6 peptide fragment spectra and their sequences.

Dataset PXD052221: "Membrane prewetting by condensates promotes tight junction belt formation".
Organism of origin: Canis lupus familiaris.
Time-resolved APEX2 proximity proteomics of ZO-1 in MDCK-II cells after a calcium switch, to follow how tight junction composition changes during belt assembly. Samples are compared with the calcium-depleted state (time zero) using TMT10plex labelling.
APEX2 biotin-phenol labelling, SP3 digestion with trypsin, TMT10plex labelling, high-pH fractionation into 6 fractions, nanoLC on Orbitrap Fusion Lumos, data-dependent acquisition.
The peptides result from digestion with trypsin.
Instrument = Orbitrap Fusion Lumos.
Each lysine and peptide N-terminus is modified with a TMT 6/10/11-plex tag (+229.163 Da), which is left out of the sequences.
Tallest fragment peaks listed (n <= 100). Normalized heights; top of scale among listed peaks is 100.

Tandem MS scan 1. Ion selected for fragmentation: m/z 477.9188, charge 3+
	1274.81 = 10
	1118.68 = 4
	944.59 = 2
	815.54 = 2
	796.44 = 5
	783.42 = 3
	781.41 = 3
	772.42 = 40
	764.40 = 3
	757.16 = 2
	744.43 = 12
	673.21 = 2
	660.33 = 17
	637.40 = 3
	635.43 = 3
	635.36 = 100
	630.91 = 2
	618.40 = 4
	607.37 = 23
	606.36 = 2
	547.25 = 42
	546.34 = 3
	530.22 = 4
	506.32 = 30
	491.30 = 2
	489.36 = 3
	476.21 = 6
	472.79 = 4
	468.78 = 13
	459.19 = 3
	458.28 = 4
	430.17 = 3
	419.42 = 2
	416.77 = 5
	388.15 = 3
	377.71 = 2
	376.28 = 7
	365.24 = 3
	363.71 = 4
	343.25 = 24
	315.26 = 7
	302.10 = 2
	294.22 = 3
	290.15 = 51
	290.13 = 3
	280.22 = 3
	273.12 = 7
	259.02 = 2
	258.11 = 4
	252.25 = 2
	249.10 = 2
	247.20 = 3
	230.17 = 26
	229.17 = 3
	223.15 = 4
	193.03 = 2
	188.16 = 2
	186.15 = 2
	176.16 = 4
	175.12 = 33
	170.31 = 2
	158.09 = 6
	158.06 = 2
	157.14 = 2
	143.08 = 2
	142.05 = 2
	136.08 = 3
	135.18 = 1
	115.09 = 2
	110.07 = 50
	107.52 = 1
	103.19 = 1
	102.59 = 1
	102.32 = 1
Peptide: LYEHIAADDR 99%
Measured neutral mass: 1430.735 Da
Order not shown by the fragments: A7-D8
Assignments:
| m/z | ion |
|---|---|
| 175.12 | y1 |
| 290.15 | y2 |
| 476.21 | y4 |
| 547.25 | y5 |
| 660.33 | y6 |
| 343.25 | b1 |
| 506.32 | b2 |
| 635.36 | b3 |
| 772.42 | b4 |
| 158.09 | y1-NH3 |
| 273.12 | y2-NH3 |
| 388.15 | y3-NH3 |
| 459.19 | y4-NH3 |
| 530.22 | y5-NH3 |
| 377.71 | b4-H2O++ |
| 315.26 | a1 |
| 607.37 | a3 |
| 744.43 | a4 |
| 115.09 | internal AA-CO |
| 143.08 | internal AA |
| 258.11 | internal AAD |
| 302.10 | internal ADD |
| 430.17 | internal YEH |
| 110.07 | imm. H |
| 136.08 | imm. Y |
| 230.17 | intact tag |

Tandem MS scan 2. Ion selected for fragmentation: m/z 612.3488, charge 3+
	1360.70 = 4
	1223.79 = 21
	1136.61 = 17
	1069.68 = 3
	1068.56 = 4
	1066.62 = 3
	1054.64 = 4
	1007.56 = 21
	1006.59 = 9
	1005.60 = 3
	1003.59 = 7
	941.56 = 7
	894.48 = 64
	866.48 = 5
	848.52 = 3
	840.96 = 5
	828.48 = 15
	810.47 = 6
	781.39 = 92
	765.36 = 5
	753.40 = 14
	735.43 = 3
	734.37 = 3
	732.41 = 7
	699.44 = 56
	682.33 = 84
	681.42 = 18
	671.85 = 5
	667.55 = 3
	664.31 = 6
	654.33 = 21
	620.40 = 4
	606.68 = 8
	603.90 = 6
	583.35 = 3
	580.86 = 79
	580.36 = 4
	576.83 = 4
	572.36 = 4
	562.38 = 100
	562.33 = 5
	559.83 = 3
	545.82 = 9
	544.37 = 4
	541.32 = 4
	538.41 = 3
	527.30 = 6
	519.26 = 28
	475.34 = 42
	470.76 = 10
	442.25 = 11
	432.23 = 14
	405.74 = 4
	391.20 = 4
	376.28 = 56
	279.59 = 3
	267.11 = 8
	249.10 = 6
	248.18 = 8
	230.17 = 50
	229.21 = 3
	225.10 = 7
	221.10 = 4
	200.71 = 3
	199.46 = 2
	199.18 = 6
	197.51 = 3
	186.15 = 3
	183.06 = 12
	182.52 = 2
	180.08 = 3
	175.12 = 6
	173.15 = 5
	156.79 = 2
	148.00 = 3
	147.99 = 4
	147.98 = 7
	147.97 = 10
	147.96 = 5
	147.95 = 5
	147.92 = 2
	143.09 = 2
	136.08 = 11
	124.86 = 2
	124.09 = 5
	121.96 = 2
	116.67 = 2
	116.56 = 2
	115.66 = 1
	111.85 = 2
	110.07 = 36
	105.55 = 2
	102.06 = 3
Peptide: SDSYVLLEHSVK 99%
Organism: Canis lupus
Measured neutral mass: 1834.025 Da
Order not shown by the fragments: S1-D2
Assignments:
| m/z | ion |
|---|---|
| 376.28 | y1 |
| 475.34 | y2 |
| 562.38 | y3 |
| 699.44 | y4 |
| 828.48 | y5 |
| 941.56 | y6 |
| 1054.64 | y7 |
| 432.23 | b2 |
| 519.26 | b3 |
| 682.33 | b4 |
| 781.39 | b5 |
| 894.48 | b6 |
| 1007.56 | b7 |
| 1136.61 | b8 |
| 1360.70 | b10 |
| 544.37 | y3-H2O |
| 681.42 | y4-H2O |
| 810.47 | y5-H2O |
| 405.74 | y5-H2O++ |
| 664.31 | b4-H2O |
| 671.85 | b10-H2O++ |
| 654.33 | a4 |
| 753.40 | a5 |
| 866.48 | a6 |
| 225.10 | internal HS |
| 249.10 | internal EH-H2O |
| 267.11 | internal EH |
| 102.06 | imm. E |
| 110.07 | imm. H |
| 136.08 | imm. Y |
| 230.17 | intact tag |

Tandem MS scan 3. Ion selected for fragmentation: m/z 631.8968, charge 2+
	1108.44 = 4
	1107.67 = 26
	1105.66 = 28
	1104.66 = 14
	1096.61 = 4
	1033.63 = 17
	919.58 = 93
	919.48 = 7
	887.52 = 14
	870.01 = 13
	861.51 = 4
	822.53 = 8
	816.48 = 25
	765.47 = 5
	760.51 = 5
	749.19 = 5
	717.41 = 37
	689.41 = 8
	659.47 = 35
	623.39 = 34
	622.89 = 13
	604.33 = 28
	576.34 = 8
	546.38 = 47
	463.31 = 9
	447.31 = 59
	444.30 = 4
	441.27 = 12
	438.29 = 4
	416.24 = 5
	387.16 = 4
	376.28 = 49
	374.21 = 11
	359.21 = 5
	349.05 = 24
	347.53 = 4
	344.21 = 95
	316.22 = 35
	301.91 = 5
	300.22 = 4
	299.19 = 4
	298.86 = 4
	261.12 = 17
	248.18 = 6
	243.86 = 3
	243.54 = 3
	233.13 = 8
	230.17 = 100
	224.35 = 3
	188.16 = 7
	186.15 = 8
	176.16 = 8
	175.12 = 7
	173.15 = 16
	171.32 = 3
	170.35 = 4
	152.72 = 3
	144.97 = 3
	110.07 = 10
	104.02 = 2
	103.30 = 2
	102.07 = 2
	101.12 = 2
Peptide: NPYLVAK 99%
Measured neutral mass: 1261.779 Da
Order not shown by the fragments: none
Assignments:
| m/z | ion |
|---|---|
| 376.28 | y1 |
| 447.31 | y2 |
| 546.38 | y3 |
| 659.47 | y4 |
| 822.53 | y5 |
| 919.58 | y6 |
| 344.21 | b1 |
| 441.27 | b2 |
| 604.33 | b3 |
| 717.41 | b4 |
| 816.48 | b5 |
| 887.52 | b6 |
| 316.22 | a1 |
| 576.34 | a3 |
| 622.89 | precursor-H2O++ |
| 623.39 | precursor-NH3++ |
| 233.13 | internal PY-CO |
| 261.12 | internal PY |
| 374.21 | internal PYL |
| 230.17 | intact tag |

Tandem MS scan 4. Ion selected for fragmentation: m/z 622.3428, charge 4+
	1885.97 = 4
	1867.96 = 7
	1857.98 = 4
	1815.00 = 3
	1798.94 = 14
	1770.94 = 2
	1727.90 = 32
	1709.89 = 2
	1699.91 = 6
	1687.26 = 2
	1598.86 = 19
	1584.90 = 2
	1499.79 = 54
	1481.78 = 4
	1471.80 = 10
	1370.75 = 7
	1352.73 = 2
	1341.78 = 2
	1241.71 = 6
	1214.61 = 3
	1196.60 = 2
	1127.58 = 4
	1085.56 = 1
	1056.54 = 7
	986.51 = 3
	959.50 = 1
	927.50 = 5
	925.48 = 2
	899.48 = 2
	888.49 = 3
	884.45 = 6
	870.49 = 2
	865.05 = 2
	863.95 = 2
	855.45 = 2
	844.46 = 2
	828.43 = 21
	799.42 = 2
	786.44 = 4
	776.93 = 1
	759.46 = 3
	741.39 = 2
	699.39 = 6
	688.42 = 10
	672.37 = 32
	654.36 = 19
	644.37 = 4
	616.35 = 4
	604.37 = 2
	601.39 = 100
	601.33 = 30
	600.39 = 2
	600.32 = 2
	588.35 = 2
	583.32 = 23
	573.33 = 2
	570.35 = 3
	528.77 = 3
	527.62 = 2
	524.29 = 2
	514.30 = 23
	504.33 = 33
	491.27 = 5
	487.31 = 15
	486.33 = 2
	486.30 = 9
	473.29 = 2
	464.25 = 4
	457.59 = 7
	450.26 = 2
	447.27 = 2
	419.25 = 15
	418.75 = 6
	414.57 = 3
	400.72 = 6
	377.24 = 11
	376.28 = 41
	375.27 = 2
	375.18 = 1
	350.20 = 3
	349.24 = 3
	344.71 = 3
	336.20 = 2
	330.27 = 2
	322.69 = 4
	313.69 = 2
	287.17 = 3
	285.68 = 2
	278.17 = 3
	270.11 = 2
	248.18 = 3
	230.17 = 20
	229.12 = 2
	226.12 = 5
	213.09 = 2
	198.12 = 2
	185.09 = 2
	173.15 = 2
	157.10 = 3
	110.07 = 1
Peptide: FHSAPDKEEVEASPQK 99%
Organism: Canis lupus
Measured neutral mass: 2485.342 Da
Order not shown by the fragments: P5-D6
Assignments:
| m/z | ion |
|---|---|
| 376.28 | y1 |
| 504.33 | y2 |
| 601.39 | y3 |
| 688.42 | y4 |
| 344.71 | y4++ |
| 759.46 | y5 |
| 888.49 | y6 |
| 1815.00 | y12 |
| 377.24 | b1 |
| 514.30 | b2 |
| 601.33 | b3 |
| 672.37 | b4 |
| 884.45 | b6 |
| 1241.71 | b7 |
| 414.57 | b7+++ |
| 1370.75 | b8 |
| 457.59 | b8+++ |
| 1499.79 | b9 |
| 1598.86 | b10 |
| 1727.90 | b11 |
| 1798.94 | b12 |
| 600.32 | b12+++ |
| 1885.97 | b13 |
| 486.33 | y2-H2O |
| 487.31 | y2-NH3 |
| 336.20 | y4-NH3++ |
| 870.49 | y6-H2O |
| 1584.90 | y10-H2O |
| 899.48 | y12-NH3++ |
| 583.32 | b3-H2O |
| 654.36 | b4-H2O |
| 1352.73 | b8-H2O |
| 1481.78 | b9-H2O |
| 741.39 | b9-H2O++ |
| 1709.89 | b11-H2O |
| 855.45 | b11-H2O++ |
| 1867.96 | b13-H2O |
| 349.24 | a1 |
| 486.30 | a2 |
| 573.33 | a3 |
| 644.37 | a4 |
| 1471.80 | a9 |
| 1699.91 | a11 |
| 1770.94 | a12 |
| 1857.98 | a13 |
| 157.10 | internal SP-CO |
| 185.09 | internal SP |
| 198.12 | internal PQ-CO |
| 213.09 | internal PD |
| 226.12 | internal PQ |
| 229.12 | internal EV |
| 473.29 | internal DK |
| 570.35 | internal PDK |
| 616.35 | internal KEE |
| 699.39 | internal PDKE |
| 828.43 | internal PDKEE |
| 927.50 | internal PDKEEV |
| 110.07 | imm. H |
| 230.17 | intact tag |

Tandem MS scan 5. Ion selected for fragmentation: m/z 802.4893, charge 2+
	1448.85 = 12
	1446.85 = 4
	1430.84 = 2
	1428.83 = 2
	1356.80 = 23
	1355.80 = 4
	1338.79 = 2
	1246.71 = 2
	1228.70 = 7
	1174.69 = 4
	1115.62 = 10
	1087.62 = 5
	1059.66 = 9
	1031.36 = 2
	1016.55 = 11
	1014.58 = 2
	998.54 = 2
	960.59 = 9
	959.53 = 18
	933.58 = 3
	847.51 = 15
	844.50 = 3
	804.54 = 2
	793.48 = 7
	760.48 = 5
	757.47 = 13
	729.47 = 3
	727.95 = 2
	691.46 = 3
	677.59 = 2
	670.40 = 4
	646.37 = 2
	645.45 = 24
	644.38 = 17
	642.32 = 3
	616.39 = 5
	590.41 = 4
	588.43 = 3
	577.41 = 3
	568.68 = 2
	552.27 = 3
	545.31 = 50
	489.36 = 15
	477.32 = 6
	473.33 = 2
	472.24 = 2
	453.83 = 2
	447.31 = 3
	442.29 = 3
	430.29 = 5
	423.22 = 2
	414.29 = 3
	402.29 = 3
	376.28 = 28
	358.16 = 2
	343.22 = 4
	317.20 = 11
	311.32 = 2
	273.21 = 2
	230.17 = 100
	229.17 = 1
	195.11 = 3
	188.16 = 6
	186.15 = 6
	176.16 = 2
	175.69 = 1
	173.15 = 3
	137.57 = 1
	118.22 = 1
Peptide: SLDVLSDGVLK 99%
Measured neutral mass: 1602.964 Da
Order not shown by the fragments: none
Assignments:
| m/z | ion |
|---|---|
| 376.28 | y1 |
| 489.36 | y2 |
| 588.43 | y3 |
| 645.45 | y4 |
| 760.48 | y5 |
| 847.51 | y6 |
| 960.59 | y7 |
| 1059.66 | y8 |
| 1174.69 | y9 |
| 317.20 | b1 |
| 430.29 | b2 |
| 545.31 | b3 |
| 644.38 | b4 |
| 757.47 | b5 |
| 844.50 | b6 |
| 959.53 | b7 |
| 1016.55 | b8 |
| 1115.62 | b9 |
| 1228.70 | b10 |
| 998.54 | b8-H2O |
| 402.29 | a2 |
| 616.39 | a4 |
| 729.47 | a5 |
| 1087.62 | a9 |
| 793.48 | precursor-H2O++ |
| 230.17 | intact tag |

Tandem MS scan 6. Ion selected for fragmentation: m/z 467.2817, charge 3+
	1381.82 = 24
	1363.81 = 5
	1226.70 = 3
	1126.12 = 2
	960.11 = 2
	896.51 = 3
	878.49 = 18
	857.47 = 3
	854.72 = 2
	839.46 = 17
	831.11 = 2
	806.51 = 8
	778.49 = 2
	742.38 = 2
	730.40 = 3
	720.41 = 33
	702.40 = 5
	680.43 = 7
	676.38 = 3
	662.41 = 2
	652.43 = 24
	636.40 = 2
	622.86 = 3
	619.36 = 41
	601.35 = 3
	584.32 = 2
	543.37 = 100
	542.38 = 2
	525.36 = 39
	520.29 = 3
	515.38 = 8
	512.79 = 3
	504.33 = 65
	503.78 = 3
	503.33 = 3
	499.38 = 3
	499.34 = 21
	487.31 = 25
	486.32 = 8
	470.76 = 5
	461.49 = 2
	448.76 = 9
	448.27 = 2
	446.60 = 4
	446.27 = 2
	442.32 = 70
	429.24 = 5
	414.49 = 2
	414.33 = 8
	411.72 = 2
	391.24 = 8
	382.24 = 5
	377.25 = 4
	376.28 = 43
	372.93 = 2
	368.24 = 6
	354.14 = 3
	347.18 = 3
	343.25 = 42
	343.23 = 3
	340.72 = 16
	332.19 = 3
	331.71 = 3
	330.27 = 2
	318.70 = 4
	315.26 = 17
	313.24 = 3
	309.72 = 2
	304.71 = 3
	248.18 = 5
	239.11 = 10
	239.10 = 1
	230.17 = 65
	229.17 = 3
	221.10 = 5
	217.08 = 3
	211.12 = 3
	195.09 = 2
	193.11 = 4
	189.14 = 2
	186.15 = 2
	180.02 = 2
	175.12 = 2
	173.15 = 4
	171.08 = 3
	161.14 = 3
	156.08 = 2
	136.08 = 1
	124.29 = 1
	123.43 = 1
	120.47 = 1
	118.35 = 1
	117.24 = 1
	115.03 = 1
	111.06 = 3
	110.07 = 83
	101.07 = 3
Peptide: IVTHTDQK 99%
Organism: Canis lupus
Measured neutral mass: 1398.823 Da
Order not shown by the fragments: none
Assignments:
| m/z | ion |
|---|---|
| 376.28 | y1 |
| 504.33 | y2 |
| 619.36 | y3 |
| 720.41 | y4 |
| 857.47 | y5 |
| 429.24 | y5++ |
| 343.25 | b1 |
| 442.32 | b2 |
| 543.37 | b3 |
| 680.43 | b4 |
| 340.72 | b4++ |
| 391.24 | b5++ |
| 896.51 | b6 |
| 448.76 | b6++ |
| 512.79 | b7++ |
| 486.32 | y2-H2O |
| 487.31 | y2-NH3 |
| 601.35 | y3-H2O |
| 702.40 | y4-H2O |
| 839.46 | y5-H2O |
| 470.76 | y6-H2O++ |
| 520.29 | y7-H2O++ |
| 525.36 | b3-H2O |
| 662.41 | b4-H2O |
| 331.71 | b4-H2O++ |
| 382.24 | b5-H2O++ |
| 878.49 | b6-H2O |
| 503.78 | b7-H2O++ |
| 315.26 | a1 |
| 414.33 | a2 |
| 515.38 | a3 |
| 652.43 | a4 |
| 211.12 | internal TH-CO |
| 217.08 | internal TD |
| 239.11 | internal TH |
| 354.14 | internal HTD |
| 101.07 | imm. Q |
| 110.07 | imm. H |
| 230.17 | intact tag |